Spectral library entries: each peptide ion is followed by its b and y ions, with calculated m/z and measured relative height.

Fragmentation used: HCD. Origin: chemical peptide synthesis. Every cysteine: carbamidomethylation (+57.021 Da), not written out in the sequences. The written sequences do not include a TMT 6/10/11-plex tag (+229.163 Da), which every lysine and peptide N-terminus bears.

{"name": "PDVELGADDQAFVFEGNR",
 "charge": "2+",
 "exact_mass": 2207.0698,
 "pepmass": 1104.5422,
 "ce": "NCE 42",
 "data": [[175.119, 25, "y1"], [289.162, 2, "y2"], [327.223, 1, "b1"], [346.183, 33, "y3"], [442.250, 100, "b2"], [475.226, 5, "y4"], [541.318, 18, "b3"], [622.294, 6, "y5"], [670.361, 35, "b4"], [721.363, 4, "y6"], [783.445, 12, "b5"], [840.466, 11, "b6"], [868.431, 3, "y7"], [911.504, 5, "b7"], [939.468, 3, "y8"], [1026.531, 4, "b8"], [1067.527, 17, "y9"], [1141.557, 7, "b9"], [1182.554, 8, "y10"], [1269.616, 3, "b10"], [1340.653, 1, "b11"], [1425.639, 2, "y13"], [1538.723, 2, "y14"]]}

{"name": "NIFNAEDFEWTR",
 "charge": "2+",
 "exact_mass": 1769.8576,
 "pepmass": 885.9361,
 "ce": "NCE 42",
 "data": [[175.119, 43, "y1"], [276.167, 9, "y2"], [344.213, 100, "b1"], [457.297, 36, "b2"], [462.246, 23, "y3"], [591.289, 5, "y4"], [604.366, 16, "b3"], [718.409, 17, "b4"], [738.357, 33, "y5"], [789.446, 6, "b5"], [853.384, 5, "y6"], [918.488, 4, "b6"], [982.427, 1, "y7"], [1033.515, 13, "b7"], [1053.464, 3, "y8"], [1167.506, 2, "y9"], [1180.584, 2, "b8"], [1309.626, 1, "b9"], [1314.575, 3, "y10"]]}

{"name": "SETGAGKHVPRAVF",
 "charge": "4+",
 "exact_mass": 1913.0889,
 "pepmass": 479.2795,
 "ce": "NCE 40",
 "data": [[166.086, 10, "y1"], [317.202, 12, "b1"], [409.568, 13, "b8+++"], [413.240, 3, "y7++"], [442.591, 2, "b9+++"], [446.245, 30, "b2"], [492.293, 2, "y4"], [526.975, 5, "b11+++"], [545.319, 100, "b7++"], [547.292, 9, "b3"], [550.654, 2, "b12+++"], [589.346, 90, "y5"], [591.869, 4, "y8++"], [604.314, 29, "b4"], [613.848, 17, "b8++"], [620.380, 11, "y9++"], [655.898, 4, "y10++"], [663.383, 4, "b9++"], [675.351, 5, "b5"], [684.409, 6, "y11++"], [688.414, 14, "y6"], [732.373, 4, "b6"], [734.933, 2, "y12++"], [825.473, 5, "y7"]]}

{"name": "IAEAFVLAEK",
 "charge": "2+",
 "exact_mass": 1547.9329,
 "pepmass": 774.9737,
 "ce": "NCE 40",
 "data": [[343.254, 82, "b1"], [376.276, 94, "y1"], [414.291, 60, "b2"], [505.318, 43, "y2"], [543.334, 100, "b3"], [576.355, 62, "y3"], [614.371, 87, "b4"], [689.440, 47, "y4"], [761.440, 84, "b5"], [788.508, 23, "y5"], [860.508, 47, "b6"], [935.576, 12, "y6"], [973.592, 19, "b7"], [1006.613, 10, "y7"], [1044.629, 8, "b8"], [1135.656, 5, "y8"], [1173.672, 4, "b9"], [1206.693, 9, "y9"]]}

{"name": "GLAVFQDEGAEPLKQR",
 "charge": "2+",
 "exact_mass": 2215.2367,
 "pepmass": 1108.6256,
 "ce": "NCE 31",
 "data": [[175.119, 23, "y1"], [287.192, 16, "b1"], [303.178, 13, "y2"], [400.276, 49, "b2"], [471.313, 87, "b3"], [564.340, 4, "y8++"], [570.381, 91, "b4"], [628.862, 22, "y9++"], [660.435, 9, "y3"], [717.450, 44, "b5"], [750.404, 4, "y11++"], [823.939, 11, "y12++"], [845.508, 31, "b6"], [870.572, 100, "y5"], [873.473, 12, "y13++"], [908.991, 10, "y14++"], [957.540, 6, "b14++"], [960.535, 84, "b7"], [965.533, 8, "y15++"], [999.615, 11, "y6"], [1021.570, 14, "b15++"], [1070.652, 7, "y7"], [1089.578, 26, "b8"], [1127.673, 36, "y8"], [1146.599, 9, "b9"], [1217.636, 10, "b10"], [1256.716, 52, "y9"], [1346.679, 28, "b11"], [1371.743, 10, "y10"], [1499.802, 8, "y11"], [1646.870, 13, "y12"]]}